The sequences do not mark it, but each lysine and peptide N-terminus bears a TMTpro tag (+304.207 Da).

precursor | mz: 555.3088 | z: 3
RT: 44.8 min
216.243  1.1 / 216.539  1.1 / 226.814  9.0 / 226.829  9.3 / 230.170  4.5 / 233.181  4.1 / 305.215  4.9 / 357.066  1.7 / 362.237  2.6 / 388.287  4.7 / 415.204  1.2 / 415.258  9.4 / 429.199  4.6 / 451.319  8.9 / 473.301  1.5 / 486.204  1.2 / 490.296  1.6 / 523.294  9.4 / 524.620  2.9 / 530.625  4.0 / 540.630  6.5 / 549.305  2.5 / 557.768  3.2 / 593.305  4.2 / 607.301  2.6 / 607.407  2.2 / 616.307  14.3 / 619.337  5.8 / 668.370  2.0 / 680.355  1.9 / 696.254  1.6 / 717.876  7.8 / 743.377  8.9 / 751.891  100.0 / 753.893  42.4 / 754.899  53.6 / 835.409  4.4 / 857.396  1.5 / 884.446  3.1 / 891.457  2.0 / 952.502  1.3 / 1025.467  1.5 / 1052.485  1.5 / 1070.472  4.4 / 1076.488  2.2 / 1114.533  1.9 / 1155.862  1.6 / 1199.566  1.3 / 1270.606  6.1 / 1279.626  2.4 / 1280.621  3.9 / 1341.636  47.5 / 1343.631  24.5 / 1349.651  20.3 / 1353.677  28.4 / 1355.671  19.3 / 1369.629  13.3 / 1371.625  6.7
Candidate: GQESEVTGVK and a sodium ion in place of a proton (+21.982 Da), position not fixed by the fragments (40%)
Interpreted peaks: 523.294 (y7++), 451.319 (y1+), 619.337 (b3+), 305.215 (cleaved tag), 362.237 (b1+), 549.305 (precursor-H2O+++), 607.407 (y3+), 1114.533 (b8+), 490.296 (b2+), 857.396 (b5+)

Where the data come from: Protein cleavage by trypsin. Instrument used: Orbitrap Fusion Lumos.